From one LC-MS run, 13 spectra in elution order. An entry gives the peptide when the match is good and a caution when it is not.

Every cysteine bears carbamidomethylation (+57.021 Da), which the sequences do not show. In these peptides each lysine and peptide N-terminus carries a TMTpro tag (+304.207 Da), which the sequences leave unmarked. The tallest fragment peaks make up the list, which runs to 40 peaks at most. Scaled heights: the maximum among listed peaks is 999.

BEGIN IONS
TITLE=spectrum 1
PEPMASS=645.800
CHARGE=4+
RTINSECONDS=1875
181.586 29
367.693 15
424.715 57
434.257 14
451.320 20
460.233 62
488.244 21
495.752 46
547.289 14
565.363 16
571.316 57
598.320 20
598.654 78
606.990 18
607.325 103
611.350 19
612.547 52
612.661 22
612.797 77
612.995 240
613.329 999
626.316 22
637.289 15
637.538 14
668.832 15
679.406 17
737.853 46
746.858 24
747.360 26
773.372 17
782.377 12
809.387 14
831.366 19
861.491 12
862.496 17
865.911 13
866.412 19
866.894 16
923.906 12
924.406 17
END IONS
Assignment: EHYNAASS[+79.9663]NEYNHNNK
Conf.: toss-up
Other candidates: EHYNAAS[+79.9663]SNEYNHNNK (toss-up)
The doubt is over which residue is modified.
Explained peaks for the first candidate: b3(2+) = 367.693, b4(2+) = 424.715, b1 = 434.257, y1 = 451.320, b5(2+) = 460.233, b6(2+) = 495.752, y6(2+) = 547.289, y2 = 565.363, b2 = 571.316, y8(2+) = 668.832, y3 = 679.406, y10-H3PO4(2+) = 746.858, y10-H3PO4(2+)+i = 747.360, y11-H3PO4(2+) = 782.377, y11(2+) = 831.366, y13(2+) = 923.906, y13(2+)+i = 924.406

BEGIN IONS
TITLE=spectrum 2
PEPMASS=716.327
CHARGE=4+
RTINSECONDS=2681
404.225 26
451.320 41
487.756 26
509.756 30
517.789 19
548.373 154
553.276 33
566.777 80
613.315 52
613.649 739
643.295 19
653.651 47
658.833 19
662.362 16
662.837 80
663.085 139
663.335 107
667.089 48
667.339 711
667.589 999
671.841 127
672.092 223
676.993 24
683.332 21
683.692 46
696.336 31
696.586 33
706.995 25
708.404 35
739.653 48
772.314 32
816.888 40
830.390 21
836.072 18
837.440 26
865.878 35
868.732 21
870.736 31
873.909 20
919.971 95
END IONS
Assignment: RNS[+79.9663]YINPHS[+79.9663]HSMHECPK
Conf.: toss-up
Other candidates: RNS[+79.9663]YINPHSHS[+79.9663]MHECPK (long shot)
The doubt is over which residue is modified.
Explained peaks for the first candidate: b4-H3PO4(2+) = 404.225, y1 = 451.320, y5(2+) = 487.756, b5(2+) = 509.756, b6-H3PO4(2+) = 517.789, y2 = 548.373, y6(2+) = 553.276, b6(2+) = 566.777, y3 = 708.404, b15(3+) = 772.314, y11-H3PO4(2+) = 816.888, b11-H3PO4(2+) = 830.390, y4 = 837.440, y11(2+) = 865.878, y12-H3PO4(2+) = 873.909

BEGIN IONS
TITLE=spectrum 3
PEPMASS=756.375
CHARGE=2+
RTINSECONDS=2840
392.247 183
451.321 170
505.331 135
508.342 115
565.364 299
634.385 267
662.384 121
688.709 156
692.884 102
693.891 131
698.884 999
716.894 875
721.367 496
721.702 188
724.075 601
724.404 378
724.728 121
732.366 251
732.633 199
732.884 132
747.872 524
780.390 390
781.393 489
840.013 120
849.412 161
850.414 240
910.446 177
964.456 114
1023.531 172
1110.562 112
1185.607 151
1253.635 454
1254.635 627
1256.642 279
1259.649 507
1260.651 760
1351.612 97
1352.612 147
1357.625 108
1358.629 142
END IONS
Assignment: SLCDS[+79.9663]NK
Conf.: near certain
Explained peaks: b1 = 392.247, y1 = 451.321, b2 = 505.331, y2 = 565.364, y3-H3PO4 = 634.385, y3 = 732.366, b4 = 780.390, b5-H3PO4 = 849.412

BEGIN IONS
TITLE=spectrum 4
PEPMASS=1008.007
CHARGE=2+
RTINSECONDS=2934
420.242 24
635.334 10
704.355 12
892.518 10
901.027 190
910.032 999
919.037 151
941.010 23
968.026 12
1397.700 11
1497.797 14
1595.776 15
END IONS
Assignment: DTNS[+79.9663]YKS[+79.9663]K
Conf.: toss-up
Other candidates: DTNSY[+79.9663]KS[+79.9663]K (long shot)
The doubt is over which residue is modified.
Explained peaks for the first candidate: b1 = 420.242, b3 = 635.334, b4-H3PO4 = 704.355, b6 = 1397.700, y7-H3PO4 = 1497.797, y7 = 1595.776

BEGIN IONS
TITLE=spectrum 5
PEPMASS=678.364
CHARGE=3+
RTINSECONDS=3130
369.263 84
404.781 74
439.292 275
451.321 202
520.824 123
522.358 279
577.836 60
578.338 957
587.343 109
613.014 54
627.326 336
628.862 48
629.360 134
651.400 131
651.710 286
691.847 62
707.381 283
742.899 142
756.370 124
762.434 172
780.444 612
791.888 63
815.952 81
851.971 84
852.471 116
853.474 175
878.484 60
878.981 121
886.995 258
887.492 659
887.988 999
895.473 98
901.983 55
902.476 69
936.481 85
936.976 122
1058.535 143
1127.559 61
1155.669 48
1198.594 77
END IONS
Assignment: KAS[+79.9663]YDEEAK
Conf.: near certain
Explained peaks: b1(2+) = 369.263, b2(2+) = 404.781, b3-H3PO4(2+) = 439.292, y1 = 451.321, b4-H3PO4(2+) = 520.824, y2 = 522.358, b5-H3PO4(2+) = 578.338, b5(2+) = 627.326, y3 = 651.400, b6(2+) = 691.847, b7-H3PO4(2+) = 707.381, b8-H3PO4(2+) = 742.899, b7(2+) = 756.370, y4-H2O = 762.434, y4 = 780.444, b8(2+) = 791.888, y5 = 895.473, y6 = 1058.535, y7-H3PO4 = 1127.559, b5-H3PO4 = 1155.669, y8-H3PO4 = 1198.594

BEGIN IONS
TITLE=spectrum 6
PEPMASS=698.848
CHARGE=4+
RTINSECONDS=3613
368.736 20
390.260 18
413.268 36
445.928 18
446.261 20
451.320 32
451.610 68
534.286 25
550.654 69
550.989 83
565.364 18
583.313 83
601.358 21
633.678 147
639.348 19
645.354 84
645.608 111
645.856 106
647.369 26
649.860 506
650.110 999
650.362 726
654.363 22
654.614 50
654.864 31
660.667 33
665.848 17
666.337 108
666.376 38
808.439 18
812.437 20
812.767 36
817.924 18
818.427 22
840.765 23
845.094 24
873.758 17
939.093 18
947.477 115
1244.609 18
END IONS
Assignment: DNINADLS[+79.9663]DDS[+79.9663]KKER
Conf.: very likely
Explained peaks: y3(2+) = 368.736, y4(3+) = 390.260, y5(3+) = 445.928, y5(3+)+i = 446.261, b2 = 534.286, b3 = 647.369, y8-H3PO4(2+) = 817.924, y8-H3PO4(2+)+i = 818.427, b6 = 947.477, b9-H3PO4 = 1244.609

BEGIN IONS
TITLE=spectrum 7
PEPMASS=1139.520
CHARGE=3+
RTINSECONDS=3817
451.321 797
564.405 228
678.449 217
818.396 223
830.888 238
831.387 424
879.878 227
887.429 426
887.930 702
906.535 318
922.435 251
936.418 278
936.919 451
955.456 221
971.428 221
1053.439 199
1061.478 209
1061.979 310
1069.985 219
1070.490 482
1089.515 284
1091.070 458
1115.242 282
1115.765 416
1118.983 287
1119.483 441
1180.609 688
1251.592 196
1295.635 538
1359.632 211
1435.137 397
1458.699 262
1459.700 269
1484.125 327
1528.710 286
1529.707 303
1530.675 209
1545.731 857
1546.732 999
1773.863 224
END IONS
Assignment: NNSS[+79.9663]EHQSYVNNISYDNCNNNIK
Conf.: likely
Other candidates: NNS[+79.9663]SEHQSYVNNISYDNCNNNIK (long shot)
The doubt is over which residue is modified.
Explained peaks for the first candidate: y1 = 451.321, y2 = 564.405, y3 = 678.449, b5-H3PO4 = 818.396, b12-H3PO4(2+) = 830.888, b12-H3PO4(2+)+i = 831.387, b12(2+) = 879.878, b13-H3PO4(2+) = 887.429, b13-H3PO4(2+)+i = 887.930, y5 = 906.535, b13(2+) = 936.418, b13(2+)+i = 936.919, b6-H3PO4 = 955.456, b14-NH3(2+) = 971.428, b6 = 1053.439, b16-H3PO4(2+) = 1069.985, b16-H3PO4(2+)+i = 1070.490, b16(2+) = 1118.983, b16(2+)+i = 1119.483, y7 = 1180.609, y8 = 1295.635, y9 = 1458.699, y9+i = 1459.700, y10-NH3 = 1528.710, y10-NH3+i = 1529.707, y10 = 1545.731, b11-H3PO4 = 1546.732, b13-H3PO4 = 1773.863

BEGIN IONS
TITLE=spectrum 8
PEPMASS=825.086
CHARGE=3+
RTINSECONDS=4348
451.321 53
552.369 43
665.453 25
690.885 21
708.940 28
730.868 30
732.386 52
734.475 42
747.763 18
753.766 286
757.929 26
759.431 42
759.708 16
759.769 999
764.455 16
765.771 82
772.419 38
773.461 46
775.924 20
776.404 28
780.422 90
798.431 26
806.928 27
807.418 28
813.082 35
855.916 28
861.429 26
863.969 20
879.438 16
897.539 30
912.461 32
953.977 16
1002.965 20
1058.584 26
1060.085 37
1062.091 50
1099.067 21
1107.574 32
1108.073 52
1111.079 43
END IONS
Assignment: TENT[+79.9663]ESKYS[+79.9663]LTK
Conf.: very likely
Other candidates: T[+79.9663]ENTESKYS[+79.9663]LTK (long shot)
The doubt is over which residue is modified.
Explained peaks for the first candidate: y1 = 451.321, y2 = 552.369, y3 = 665.453, b7-H3PO4(2+) = 690.885, y7-H3PO4(2+) = 708.940, b7-H2O(2+) = 730.868, b4-H3PO4 = 732.386, y4-H3PO4 = 734.475, y7(2+) = 757.929, b8-H3PO4(2+) = 772.419, y8-H3PO4(2+) = 773.461, b9-H3PO4(2+) = 855.916, b5-H3PO4 = 861.429, y9-H3PO4(2+) = 863.969, y5-H3PO4 = 897.539, b10-H3PO4(2+) = 912.461, b11-H2O(2+) = 1002.965

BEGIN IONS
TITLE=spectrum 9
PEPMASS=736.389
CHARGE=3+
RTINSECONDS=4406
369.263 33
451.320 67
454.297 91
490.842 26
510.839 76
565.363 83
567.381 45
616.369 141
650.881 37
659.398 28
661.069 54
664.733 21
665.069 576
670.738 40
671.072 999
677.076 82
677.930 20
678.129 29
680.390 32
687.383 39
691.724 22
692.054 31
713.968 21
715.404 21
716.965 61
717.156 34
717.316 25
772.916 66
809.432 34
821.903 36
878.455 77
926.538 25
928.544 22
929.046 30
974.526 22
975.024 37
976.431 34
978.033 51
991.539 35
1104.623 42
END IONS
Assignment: KS[+79.9663]TLLS[+79.9663]EDNK
Conf.: toss-up
Other candidates: KST[+79.9663]LLS[+79.9663]EDNK (toss-up)
The doubt is over which residue is modified.
Explained peaks for the first candidate: b1(2+) = 369.263, y1 = 451.320, b3-H3PO4(2+) = 454.297, b4-H3PO4(2+) = 510.839, y2 = 565.363, b5-H3PO4(2+) = 567.381, b5(2+) = 616.369, b6-H3PO4(2+) = 650.881, y3 = 680.390, b7-H3PO4(2+) = 715.404, b8-H3PO4(2+) = 772.916, y4 = 809.432, b8(2+) = 821.903, y5-H3PO4 = 878.455, y5 = 976.431, y6-H3PO4 = 991.539, y7-H3PO4 = 1104.623

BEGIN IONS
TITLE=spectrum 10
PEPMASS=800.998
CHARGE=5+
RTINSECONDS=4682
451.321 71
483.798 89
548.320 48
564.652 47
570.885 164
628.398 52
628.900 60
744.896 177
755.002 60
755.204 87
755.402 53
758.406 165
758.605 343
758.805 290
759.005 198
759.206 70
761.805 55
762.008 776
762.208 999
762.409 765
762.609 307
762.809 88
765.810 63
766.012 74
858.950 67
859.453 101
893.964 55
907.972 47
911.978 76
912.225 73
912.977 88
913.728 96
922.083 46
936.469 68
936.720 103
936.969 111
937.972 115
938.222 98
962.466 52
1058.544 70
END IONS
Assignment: NKDETYEIDS[+79.9663]TVENDS[+79.9663]HDGSLKK
Conf.: toss-up
Other candidates: NKDETYEIDST[+79.9663]VENDS[+79.9663]HDGSLKK (long shot); NKDETYEIDS[+79.9663]T[+79.9663]VENDSHDGSLKK (long shot)
The doubt is over which residue is modified.
Explained peaks for the first candidate: y1 = 451.321, b3(2+) = 483.798, b4(2+) = 548.320, y5(2+) = 570.885, y6(2+) = 628.398, y6(2+)+i = 628.900, b7(2+) = 744.896, b9(2+) = 858.950, b9(2+)+i = 859.453

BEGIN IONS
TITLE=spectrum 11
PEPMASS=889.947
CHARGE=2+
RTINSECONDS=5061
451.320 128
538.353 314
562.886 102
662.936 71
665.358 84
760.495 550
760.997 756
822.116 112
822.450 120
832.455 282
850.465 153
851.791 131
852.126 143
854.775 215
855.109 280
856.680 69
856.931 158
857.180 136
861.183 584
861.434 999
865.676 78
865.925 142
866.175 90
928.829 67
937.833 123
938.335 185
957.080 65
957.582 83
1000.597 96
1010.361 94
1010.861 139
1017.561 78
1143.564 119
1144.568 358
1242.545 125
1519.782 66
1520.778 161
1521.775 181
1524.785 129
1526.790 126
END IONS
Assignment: GYAS[+79.9663]SYLDSK
Conf.: toss-up
Other candidates: GYASS[+79.9663]YLDSK (long shot)
The doubt is over which residue is modified.
Explained peaks for the first candidate: y1 = 451.320, y2 = 538.353, b4-H3PO4 = 665.358, b8-H3PO4 = 1143.564

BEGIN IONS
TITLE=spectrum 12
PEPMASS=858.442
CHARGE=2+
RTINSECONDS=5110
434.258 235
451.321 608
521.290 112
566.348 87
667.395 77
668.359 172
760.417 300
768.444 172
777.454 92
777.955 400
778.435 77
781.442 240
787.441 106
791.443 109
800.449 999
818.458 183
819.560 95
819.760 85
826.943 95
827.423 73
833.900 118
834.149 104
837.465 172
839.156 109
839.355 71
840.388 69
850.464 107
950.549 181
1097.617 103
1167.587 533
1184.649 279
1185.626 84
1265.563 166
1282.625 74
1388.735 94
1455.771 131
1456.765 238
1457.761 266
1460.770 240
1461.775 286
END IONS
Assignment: ESFLS[+79.9663]TTDK
Conf.: near certain
Explained peaks: b1 = 434.258, y1 = 451.321, b2 = 521.290, y2 = 566.348, y3 = 667.395, b3 = 668.359, y4 = 768.444, b4 = 781.442, y5-H3PO4 = 837.465, b5-H3PO4 = 850.464, y6-H3PO4 = 950.549, y7-H3PO4 = 1097.617, b8-H3PO4 = 1167.587, y8-H3PO4 = 1184.649, b8 = 1265.563, y8 = 1282.625

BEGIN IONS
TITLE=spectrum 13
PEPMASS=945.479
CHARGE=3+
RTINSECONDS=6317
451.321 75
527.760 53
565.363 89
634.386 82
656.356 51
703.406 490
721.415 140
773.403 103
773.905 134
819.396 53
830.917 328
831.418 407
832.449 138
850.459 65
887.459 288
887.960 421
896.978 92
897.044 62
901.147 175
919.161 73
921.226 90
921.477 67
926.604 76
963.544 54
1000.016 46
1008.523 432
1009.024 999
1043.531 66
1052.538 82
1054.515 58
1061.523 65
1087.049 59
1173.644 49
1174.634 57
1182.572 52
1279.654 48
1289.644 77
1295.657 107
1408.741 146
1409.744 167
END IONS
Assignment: NYTQNEQIIHDIIESS[+79.9663]NK
Conf.: very likely
Other candidates: NYTQNEQIIHDIIES[+79.9663]SNK (long shot)
The doubt is over which residue is modified.
Explained peaks for the first candidate: y1 = 451.321, y2 = 565.363, y3-H3PO4 = 634.386, y4-H3PO4 = 721.415, b10(2+) = 773.403, b10(2+)+i = 773.905, y4 = 819.396, b11(2+) = 830.917, b11(2+)+i = 831.418, y5-H3PO4 = 850.459, b12(2+) = 887.459, b12(2+)+i = 887.960, y6-H3PO4 = 963.544, b14-NH3(2+) = 1000.016, b14(2+) = 1008.523, b14(2+)+i = 1009.024, b15-NH3(2+) = 1043.531, b6 = 1054.515, y6 = 1061.523, b7 = 1182.572, y8 = 1289.644, b8 = 1295.657, b9 = 1408.741, b9+i = 1409.744

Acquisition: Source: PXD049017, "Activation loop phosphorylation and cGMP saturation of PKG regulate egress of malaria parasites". Material from Plasmodium falciparum 3D7 was analysed. Experimental condition: strain: 3D7; material: schizonts; treatment: compound 2 for 2 h then washout for 15 min; extract: phosphopeptides (SMOAC TiO2 and Fe-NTA), high pH reversed-phase fraction; tmt mix: PKG-GFP control, pkg T695A and pkg T695E lines (rapamycin treated), 3 biological x 2 technical replicates; fraction: 4. The proteins underwent trypsin digestion. Setup: Orbitrap Eclipse, CID.